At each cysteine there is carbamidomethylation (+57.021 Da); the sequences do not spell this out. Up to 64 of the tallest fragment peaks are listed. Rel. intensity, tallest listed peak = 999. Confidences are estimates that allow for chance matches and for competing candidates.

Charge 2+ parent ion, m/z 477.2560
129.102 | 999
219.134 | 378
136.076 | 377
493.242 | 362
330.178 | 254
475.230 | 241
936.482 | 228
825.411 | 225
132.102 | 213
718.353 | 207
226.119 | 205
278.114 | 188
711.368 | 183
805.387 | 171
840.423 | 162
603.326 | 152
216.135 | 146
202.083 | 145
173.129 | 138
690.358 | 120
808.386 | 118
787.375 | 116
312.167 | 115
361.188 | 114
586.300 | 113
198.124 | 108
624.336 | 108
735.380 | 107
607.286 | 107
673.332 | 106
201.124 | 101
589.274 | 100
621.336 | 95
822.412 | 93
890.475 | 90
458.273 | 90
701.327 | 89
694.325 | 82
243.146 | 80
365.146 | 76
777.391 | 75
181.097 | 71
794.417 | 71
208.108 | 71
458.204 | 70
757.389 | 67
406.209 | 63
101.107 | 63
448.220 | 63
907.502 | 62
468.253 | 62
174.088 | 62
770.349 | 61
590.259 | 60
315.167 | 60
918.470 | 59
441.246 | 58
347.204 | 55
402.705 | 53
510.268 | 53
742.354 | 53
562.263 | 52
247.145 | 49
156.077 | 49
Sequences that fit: {"KNSKYNSL": "99%"}
Precursor error: -0.4 ppm
Matched intensity: 56%
Bonds covered: 7 of 7
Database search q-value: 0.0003
Precursor neutral mass: 952.497 Da
Residues whose order the peaks leave open: none
Fragment matches:
132.10 → y1
219.13 → y2
624.34 → y5
711.37 → y6
825.41 → y7
243.15 → b2
330.18 → b3
458.27 → b4
621.34 → b5
735.38 → b6
822.41 → b7
201.12 → y2-18
315.17 → y3-18
808.39 → y7-17
226.12 → b2-17
312.17 → b3-18
441.25 → b4-17
603.33 → b5-18
718.35 → b6-17
805.39 → b7-17
402.71 → b7-18^2
101.11 → a1
794.42 → a7
468.25 → p-18^2
174.09 → internal NS-28
198.12 → internal SK-18
202.08 → internal NS
216.14 → internal SK
278.11 → internal YN
365.15 → internal YNS
406.21 → internal KYN
493.24 → internal NSKY
136.08 → imm(Y)

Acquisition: The sample is from Caenorhabditis elegans. Experimental condition: strain: syp-4::ha(ie29); gfp::cosa-1(meIs8); genotype: HA-tagged SYP-4, GFP-tagged COSA-1; material: meiotic nuclei from germline; time: young adult (48 hours after L1); medium: peptone-enriched nematode growth medium with E. coli OP50; treatment: bait: anti-HA antibody (SYP-4::HA); extract: anti-HA immunoprecipitation, in-gel digestion. Proteins were cut into peptides with chymotrypsin.